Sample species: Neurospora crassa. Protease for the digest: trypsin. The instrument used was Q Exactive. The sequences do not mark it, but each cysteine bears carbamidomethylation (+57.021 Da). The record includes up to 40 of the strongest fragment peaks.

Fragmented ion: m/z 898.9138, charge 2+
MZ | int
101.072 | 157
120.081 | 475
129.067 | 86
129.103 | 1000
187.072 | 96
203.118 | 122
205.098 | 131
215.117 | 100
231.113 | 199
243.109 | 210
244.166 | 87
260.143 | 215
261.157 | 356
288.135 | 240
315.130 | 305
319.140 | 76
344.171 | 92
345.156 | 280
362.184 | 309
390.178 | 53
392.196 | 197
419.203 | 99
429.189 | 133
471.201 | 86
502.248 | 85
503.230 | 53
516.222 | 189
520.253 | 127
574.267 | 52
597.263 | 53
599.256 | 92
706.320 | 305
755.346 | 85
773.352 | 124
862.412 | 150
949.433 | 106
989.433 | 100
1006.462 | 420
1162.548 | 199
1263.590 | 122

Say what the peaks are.
- y2 +KN, 261.157
- y3 +M, 392.196
- y4 +Q, 520.253
- y6 +GE, 706.320
- y8 +GV, 862.412
- y9 +S, 949.433
- y10 +G, 1006.462
- y12 +GV, 1162.548
- y13 +T, 1263.590
- b2 +GA, 129.067
- b4 +GG, 243.109
- b5 +F, 390.178
- y4-H2O, 502.248
- y4-NH3, 503.230
- y10-NH3, 989.433
- b6-H2O, 429.189
- b7-H2O, 516.222
- b10-H2O, 773.352
- a2, 101.072
- a5, 362.184
- int GE, 187.072
- int GF, 205.098
- int MK, 260.143
- int GEQ, 315.130
- int GGFG, 319.140
- imm. F, 120.081

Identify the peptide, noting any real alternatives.
GAGGFGSTGVGSGVGEQMKN
ID confidence: 0.99
Could also be: nothing close

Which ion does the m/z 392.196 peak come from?
What appears at m/z 392.196 is y3, namely the last 3 residues (MKN), charge 1+.

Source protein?
Deoxyuridine 5'-triphosphate nucleotidohydrolase (dut-1, Q6MVL2), residues 146 to 165.

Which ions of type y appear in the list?
y2, y3, y4, y6, y8, y9, y10, y12 and y13.